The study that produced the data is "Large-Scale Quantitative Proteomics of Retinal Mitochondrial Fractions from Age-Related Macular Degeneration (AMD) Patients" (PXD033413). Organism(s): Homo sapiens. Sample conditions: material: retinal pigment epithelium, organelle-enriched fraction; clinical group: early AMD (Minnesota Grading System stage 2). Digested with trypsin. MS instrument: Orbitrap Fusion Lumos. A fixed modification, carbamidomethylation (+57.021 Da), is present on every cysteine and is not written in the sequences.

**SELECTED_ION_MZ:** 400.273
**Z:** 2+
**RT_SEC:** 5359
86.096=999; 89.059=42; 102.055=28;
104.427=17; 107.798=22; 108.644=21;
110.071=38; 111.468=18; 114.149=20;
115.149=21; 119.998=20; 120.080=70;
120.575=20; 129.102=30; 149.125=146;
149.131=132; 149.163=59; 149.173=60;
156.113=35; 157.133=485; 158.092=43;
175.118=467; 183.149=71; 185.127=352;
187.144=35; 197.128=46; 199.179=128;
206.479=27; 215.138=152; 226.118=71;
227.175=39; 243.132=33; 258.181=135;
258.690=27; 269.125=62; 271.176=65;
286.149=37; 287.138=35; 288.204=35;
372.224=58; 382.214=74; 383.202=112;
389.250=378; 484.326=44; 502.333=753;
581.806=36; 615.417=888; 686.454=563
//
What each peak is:
- 175.118: y1 +R
- 288.204: y2 +L
- 502.333: y4 +TL
- 615.417: y5 +L
- 185.127: b2 +AI
- 158.092: y1-NH3
- 271.176: y2-NH3
- 484.326: y4-H2O
- 157.133: a2
- 187.144: internal LT-CO
- 197.128: internal LT-H2O
- 199.179: internal IL-CO
- 215.138: internal LT
- 227.175: internal IL
- 86.096: imm L/I
What it could be: {"AILTLLR": "uncertain", "AILLTLR": "outside chance"}
Precursor neutral mass: 798.531 Da